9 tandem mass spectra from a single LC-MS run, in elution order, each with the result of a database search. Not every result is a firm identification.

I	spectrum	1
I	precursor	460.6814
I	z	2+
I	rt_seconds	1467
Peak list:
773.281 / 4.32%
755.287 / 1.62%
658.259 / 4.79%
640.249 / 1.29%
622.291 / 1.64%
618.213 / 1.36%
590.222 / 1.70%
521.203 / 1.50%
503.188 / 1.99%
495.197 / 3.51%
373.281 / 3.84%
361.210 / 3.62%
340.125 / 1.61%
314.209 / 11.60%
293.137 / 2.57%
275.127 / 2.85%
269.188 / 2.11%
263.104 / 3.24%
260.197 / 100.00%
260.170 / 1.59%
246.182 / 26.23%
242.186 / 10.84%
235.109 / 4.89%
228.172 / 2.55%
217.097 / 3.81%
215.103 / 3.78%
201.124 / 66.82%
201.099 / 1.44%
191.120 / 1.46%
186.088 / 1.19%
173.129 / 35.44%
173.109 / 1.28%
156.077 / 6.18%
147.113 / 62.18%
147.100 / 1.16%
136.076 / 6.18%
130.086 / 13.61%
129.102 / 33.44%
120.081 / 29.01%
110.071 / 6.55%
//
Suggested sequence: FDYSDHH
Certainty: fair, 80%
Also possible: something else [speculative, 20%]
Peaks accounted for: immonium H = 110.071 | immonium F = 120.081 | immonium Y = 136.076 | y1 = 156.077 | a2 = 235.109 | b2 = 263.104 | y2-18 = 275.127 | y2 = 293.137 | y4 = 495.197 | y5-18 = 640.249 | y5 = 658.259 | y6 = 773.281

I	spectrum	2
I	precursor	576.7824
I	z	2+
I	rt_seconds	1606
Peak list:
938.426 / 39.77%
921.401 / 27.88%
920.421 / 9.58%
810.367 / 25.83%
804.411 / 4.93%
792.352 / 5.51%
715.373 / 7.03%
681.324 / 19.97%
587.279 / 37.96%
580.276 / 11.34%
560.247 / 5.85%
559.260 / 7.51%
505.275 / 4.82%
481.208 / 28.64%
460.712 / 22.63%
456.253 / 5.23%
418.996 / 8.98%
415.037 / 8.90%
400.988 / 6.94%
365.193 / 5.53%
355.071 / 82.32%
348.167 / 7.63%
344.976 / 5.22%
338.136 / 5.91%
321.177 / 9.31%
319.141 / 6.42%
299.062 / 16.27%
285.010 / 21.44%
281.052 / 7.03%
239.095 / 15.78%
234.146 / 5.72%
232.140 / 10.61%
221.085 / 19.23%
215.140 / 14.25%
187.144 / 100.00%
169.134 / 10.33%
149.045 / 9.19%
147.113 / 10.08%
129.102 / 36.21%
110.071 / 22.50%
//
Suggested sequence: TIQETVC[+57.0215]SSK
Certainty: firm, 99%
Molecular formula: C46H81N13O19S
Monoisotopic mass: 1151.5492 Da
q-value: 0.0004
Peaks accounted for: y1-18 = 129.102 | y1 = 147.113 | a2 = 187.144 | b2 = 215.140 | y2 = 234.146 | y3 = 321.177 | y8-18(2+) = 460.712 | y4 = 481.208 | y5 = 580.276 | y6 = 681.324 | y7-18 = 792.352 | y7 = 810.367 | y8-18 = 920.421 | y8-17 = 921.401 | y8 = 938.426

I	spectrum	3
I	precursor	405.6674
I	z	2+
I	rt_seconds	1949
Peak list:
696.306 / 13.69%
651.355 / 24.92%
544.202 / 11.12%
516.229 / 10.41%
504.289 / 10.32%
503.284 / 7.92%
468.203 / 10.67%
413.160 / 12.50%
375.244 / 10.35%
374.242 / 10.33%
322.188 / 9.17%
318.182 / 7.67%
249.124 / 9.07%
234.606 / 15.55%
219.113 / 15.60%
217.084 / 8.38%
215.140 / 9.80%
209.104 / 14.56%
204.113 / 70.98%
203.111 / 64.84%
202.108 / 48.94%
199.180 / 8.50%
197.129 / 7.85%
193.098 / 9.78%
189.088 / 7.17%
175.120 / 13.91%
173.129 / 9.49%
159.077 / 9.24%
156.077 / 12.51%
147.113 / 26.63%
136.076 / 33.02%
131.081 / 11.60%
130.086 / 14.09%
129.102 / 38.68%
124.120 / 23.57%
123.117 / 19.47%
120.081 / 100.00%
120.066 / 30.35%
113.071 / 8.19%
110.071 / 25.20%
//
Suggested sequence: AHM[+15.9949]GMFT
Certainty: tentative, 55%
Also possible: AHMGM[+15.9949]FT [speculative, 10%]; something else [speculative, 35%]
These differ only in where the modification sits.
Peaks accounted for, taking the likeliest candidate: immonium H = 110.071 | y1 = 120.066 | immonium F = 120.081 | b2 = 209.104 | y2-18 = 249.124 | b4 = 413.160 | b5 = 544.202

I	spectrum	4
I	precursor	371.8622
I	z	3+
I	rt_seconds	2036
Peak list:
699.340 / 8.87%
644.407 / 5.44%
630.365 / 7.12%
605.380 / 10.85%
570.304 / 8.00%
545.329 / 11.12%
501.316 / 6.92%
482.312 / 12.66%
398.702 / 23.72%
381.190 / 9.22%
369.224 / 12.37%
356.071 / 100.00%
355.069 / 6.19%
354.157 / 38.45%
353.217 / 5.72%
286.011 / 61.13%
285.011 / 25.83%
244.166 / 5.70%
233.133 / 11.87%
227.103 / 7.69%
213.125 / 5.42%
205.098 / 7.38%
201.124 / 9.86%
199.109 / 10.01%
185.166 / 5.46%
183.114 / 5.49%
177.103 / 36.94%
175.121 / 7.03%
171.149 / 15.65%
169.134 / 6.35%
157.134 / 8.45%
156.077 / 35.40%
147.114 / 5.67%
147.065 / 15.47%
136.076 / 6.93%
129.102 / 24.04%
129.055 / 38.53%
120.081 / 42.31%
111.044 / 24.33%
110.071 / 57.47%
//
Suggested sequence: GFLPEASQKH
Certainty: fair, 75%
Also possible: something else [speculative, 25%]
Peaks accounted for: immonium H = 110.071 | immonium F = 120.081 | y1 = 156.077 | a2 = 177.103 | b2 = 205.098 | y7(2+) = 398.702 | y5 = 570.304 | y6 = 699.340

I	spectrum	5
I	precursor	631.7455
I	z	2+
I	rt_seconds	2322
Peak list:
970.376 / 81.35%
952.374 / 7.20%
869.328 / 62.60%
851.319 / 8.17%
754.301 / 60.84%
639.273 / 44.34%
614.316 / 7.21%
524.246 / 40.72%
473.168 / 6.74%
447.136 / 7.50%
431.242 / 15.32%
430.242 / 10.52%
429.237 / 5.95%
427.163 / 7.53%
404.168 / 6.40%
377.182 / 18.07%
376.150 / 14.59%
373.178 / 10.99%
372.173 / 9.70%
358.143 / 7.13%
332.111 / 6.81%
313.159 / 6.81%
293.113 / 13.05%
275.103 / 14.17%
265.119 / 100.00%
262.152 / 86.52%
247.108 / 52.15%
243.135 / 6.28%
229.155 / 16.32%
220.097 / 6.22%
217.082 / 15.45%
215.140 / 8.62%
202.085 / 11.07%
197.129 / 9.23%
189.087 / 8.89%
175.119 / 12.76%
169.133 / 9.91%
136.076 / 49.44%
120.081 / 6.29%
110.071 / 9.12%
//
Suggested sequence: EYTDDDFDSR
Certainty: firm, 99%
Molecular formula: C52H71N13O24
Monoisotopic mass: 1261.4735 Da
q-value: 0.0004
Peaks accounted for: immonium F = 120.081 | immonium Y = 136.076 | y1 = 175.119 | internal-TD-28 = 189.087 | internal-TD = 217.082 | y2 = 262.152 | a2 = 265.119 | b2-18 = 275.103 | b2 = 293.113 | internal-TDD = 332.111 | b3-18 = 376.150 | y3 = 377.182 | internal-TDDD = 447.136 | y4 = 524.246 | y5 = 639.273 | y6 = 754.301 | y7-18 = 851.319 | y7 = 869.328 | y8-18 = 952.374 | y8 = 970.376

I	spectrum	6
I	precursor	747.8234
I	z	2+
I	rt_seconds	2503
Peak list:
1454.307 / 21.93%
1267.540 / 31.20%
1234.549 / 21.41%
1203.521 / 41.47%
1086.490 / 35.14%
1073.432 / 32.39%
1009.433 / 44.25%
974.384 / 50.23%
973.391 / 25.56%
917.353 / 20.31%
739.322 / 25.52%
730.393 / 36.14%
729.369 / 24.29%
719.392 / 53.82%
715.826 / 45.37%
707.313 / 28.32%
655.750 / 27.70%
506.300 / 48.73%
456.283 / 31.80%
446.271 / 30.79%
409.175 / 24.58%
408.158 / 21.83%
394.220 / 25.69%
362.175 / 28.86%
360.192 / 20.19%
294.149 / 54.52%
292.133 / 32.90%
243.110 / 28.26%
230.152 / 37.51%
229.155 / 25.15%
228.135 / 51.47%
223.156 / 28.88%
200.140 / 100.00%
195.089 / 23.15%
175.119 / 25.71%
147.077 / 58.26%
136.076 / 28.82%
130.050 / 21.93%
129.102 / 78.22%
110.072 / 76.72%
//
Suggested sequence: NIGHFDC[+57.0215]EIDM[+15.9949]K
Certainty: fair, 75%
Also possible: something else [speculative, 25%]
Peaks accounted for: immonium H = 110.072 | y1-18 = 129.102 | a2 = 200.140 | b2 = 228.135 | y2-64 = 230.152 | y2 = 294.149 | y3 = 409.175 | precursor-64(2+) = 715.826 | b8 = 973.391 | y8-64 = 1009.433 | y8 = 1073.432 | y10-64 = 1203.521

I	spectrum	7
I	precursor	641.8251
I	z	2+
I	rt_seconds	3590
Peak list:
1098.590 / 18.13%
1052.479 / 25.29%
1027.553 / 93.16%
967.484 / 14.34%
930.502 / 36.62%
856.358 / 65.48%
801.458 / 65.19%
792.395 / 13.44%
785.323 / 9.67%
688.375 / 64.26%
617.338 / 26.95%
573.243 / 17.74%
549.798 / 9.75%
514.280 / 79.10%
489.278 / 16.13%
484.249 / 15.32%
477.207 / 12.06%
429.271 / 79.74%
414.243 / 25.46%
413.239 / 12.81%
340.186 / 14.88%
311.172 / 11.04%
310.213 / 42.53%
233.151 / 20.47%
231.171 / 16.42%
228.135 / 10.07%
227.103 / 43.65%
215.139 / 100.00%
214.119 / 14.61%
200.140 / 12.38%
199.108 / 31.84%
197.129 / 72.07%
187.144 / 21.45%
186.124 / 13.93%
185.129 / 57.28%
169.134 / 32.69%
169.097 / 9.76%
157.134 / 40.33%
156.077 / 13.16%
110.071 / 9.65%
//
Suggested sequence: YHSANPDAPVVI
Certainty: fair, 80%
Also possible: something else [speculative, 20%]
Peaks accounted for: immonium H = 110.071 | y2 = 231.171 | b9(2+) = 477.207 | b5 = 573.243 | b7 = 785.323 | b8 = 856.358 | b10 = 1052.479

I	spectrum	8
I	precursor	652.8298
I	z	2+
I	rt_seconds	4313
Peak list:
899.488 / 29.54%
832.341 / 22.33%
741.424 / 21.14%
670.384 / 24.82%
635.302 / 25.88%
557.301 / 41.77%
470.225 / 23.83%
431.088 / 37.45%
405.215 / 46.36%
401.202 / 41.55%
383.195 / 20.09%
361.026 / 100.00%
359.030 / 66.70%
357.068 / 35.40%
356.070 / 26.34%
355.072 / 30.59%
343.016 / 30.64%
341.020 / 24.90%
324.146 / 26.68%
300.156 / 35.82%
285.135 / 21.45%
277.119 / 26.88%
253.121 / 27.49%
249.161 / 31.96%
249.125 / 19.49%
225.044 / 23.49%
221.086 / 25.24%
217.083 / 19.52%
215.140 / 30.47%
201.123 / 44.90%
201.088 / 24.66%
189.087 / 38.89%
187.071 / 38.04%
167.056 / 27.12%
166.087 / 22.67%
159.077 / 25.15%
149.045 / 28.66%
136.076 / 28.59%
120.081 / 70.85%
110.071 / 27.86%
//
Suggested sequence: EEFGTALGPVER
Certainty: fair, 70%
Also possible: something else [speculative, 30%]
Peaks accounted for: immonium F = 120.081 | y5 = 557.301 | y6 = 670.384 | y7 = 741.424 | y9 = 899.488

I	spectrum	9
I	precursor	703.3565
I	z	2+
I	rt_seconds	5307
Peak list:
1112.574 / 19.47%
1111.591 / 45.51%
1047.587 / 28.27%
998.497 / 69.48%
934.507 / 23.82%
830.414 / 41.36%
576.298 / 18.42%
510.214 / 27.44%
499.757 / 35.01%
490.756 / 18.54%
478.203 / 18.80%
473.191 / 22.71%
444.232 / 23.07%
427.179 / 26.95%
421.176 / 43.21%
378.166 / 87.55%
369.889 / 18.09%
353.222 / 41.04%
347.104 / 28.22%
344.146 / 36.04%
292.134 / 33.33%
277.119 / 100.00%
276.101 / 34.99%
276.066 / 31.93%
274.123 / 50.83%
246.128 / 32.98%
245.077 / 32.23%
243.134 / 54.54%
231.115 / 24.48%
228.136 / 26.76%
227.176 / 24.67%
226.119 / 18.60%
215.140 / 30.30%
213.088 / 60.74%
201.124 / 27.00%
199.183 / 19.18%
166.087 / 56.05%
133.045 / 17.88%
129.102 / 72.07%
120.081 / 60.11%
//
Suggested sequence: KLGPETM[+15.9949]GPALEF
Certainty: fair, 75%
Also possible: something else [speculative, 25%]
Peaks accounted for: immonium F = 120.081 | y1 = 166.087 | internal-GPA = 226.119 | y2-18 = 277.119 | b10-18(2+) = 490.756 | b10(2+) = 499.757 | y5 = 576.298 | b8 = 830.414 | b10-64 = 934.507 | b10 = 998.497 | b11-64 = 1047.587 | b11 = 1111.591

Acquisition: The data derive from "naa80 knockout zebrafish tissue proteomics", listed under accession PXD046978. In terms of species, the sample is from Danio rerio. Recorded for this sample: material: gut; genotype: wild type. The peptides come from proteins digested with trypsin. MS instrument: Orbitrap Exploris 480 | fragmentation: HCD.